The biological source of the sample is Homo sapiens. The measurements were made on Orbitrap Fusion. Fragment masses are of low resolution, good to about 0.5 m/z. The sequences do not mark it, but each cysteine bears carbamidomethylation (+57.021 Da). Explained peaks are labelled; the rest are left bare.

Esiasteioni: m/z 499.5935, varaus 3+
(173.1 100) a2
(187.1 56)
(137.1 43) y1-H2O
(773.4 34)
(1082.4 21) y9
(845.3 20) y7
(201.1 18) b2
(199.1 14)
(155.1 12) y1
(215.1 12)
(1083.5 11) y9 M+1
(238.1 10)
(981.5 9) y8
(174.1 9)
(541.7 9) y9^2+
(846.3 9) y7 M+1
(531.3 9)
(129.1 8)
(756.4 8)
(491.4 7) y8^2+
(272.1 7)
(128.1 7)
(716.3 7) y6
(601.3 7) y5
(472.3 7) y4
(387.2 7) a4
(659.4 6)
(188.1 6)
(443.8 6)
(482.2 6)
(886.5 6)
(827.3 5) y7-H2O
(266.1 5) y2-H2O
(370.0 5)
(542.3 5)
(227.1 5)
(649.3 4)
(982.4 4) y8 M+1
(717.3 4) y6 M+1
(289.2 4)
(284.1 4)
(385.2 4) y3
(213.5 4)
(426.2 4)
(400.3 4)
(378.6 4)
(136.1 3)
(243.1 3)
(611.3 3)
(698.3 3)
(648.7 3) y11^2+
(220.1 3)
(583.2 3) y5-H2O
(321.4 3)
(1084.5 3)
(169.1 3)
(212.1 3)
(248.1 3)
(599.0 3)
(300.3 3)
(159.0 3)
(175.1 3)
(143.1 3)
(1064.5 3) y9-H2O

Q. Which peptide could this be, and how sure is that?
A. TVTITK[+8.0142]EDESTEK[+8.0142]
Estimated confidence: near certain, 99%

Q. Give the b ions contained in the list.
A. b2.

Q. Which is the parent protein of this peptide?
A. E3 ubiquitin-protein ligase RAD18 (RAD18, Q9NS91), residues 371 to 383.

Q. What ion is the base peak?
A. The ion a2 accounts for m/z 173.1: the first 2 residues (TV), charge 1+, minus CO.